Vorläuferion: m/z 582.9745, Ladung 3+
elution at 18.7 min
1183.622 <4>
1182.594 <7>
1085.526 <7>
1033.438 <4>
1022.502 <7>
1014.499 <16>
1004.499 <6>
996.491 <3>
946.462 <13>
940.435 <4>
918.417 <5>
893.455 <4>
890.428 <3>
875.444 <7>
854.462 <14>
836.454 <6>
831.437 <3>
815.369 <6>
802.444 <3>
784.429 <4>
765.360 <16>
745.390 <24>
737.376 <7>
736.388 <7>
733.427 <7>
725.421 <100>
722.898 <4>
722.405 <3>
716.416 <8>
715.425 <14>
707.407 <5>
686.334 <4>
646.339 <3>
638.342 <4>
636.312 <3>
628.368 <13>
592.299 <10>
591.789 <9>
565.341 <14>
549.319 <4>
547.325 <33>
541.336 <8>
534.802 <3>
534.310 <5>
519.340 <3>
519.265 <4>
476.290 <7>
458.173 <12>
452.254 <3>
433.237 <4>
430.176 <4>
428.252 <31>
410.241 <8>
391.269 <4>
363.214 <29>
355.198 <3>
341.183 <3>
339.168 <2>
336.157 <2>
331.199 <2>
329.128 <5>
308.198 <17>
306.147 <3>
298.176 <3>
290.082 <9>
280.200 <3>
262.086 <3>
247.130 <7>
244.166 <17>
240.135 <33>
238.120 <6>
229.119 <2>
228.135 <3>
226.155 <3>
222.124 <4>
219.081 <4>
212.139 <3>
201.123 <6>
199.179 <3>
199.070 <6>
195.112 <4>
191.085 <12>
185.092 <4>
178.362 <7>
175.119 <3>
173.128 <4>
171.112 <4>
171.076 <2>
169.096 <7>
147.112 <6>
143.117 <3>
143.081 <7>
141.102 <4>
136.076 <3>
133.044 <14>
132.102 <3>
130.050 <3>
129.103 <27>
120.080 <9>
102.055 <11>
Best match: EKPPLPAC[Carbamidomethyl]EPSLPSPK
Conf.: very strong
Bond coverage: 14 of 15
Protein's organism: Homo sapiens
Annotation: y_1+ at 147.11; y_2+ at 244.17; y_3+ at 331.20; y_4+ at 428.25; y_5+ at 541.34; y_6+ at 628.37; y_7+ at 725.42; y_7++ at 363.21; y_8+ at 854.46; y_9+ at 1014.50; y_10+ at 1085.53; y_11+ at 1182.59; y_11++ at 591.79; y_14++ at 745.39; b_3+ at 355.20; b_4+ at 452.25; b_5+ at 565.34; b_7+ at 733.43; b_8+ at 893.46; b_9+ at 1022.50; y_1-H2O+ at 129.10; y_2-H2O+ at 226.16; y_4-H2O+ at 410.24; y_7-H2O+ at 707.41; y_8-H2O+ at 836.45; y_9-H2O+ at 996.49; y_14-H2O++ at 736.39; b_2-H2O+ at 240.14; b_3-H2O++ at 169.10; b_5-H2O+ at 547.33; b_7-H2O+ at 715.43; b_8-H2O+ at 875.44; b_9-H2O+ at 1004.50; a_1+ at 102.06; internal SL-CO at 173.13; internal PS at 185.09; internal PP at 195.11; internal SL at 201.12; internal C[Carbamidomethyl]E-CO at 262.09; internal C[Carbamidomethyl]E at 290.08; internal PSL at 298.18; internal PPL at 308.20; internal PAC[Carbamidomethyl] at 329.13; internal PAC[Carbamidomethyl]E at 458.17; internal PPLPA at 476.29; imm. C(cam) at 133.04

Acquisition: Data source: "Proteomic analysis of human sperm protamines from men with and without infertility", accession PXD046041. The sample originates from Homo sapiens. The study assesses protamine isoforms and post-translational modifications in human sperm to find how they differ in infertile men with reduced sperm motility or low sperm count. Sperm from fertile normozoospermic men, infertile asthenozoospermic men and infertile oligoasthenoteratozoospermic men were analysed by top-down and bottom-up LC-MS. These bottom-up runs digest gel-isolated protamine bands with trypsin, chymotrypsin or elastase. Conditions of this sample: material: sperm; extract: acid-extracted protamines, gel bands of protamine 1 and 2. Proteins were digested with trypsin. The mass spectrometer was Orbitrap Fusion Lumos.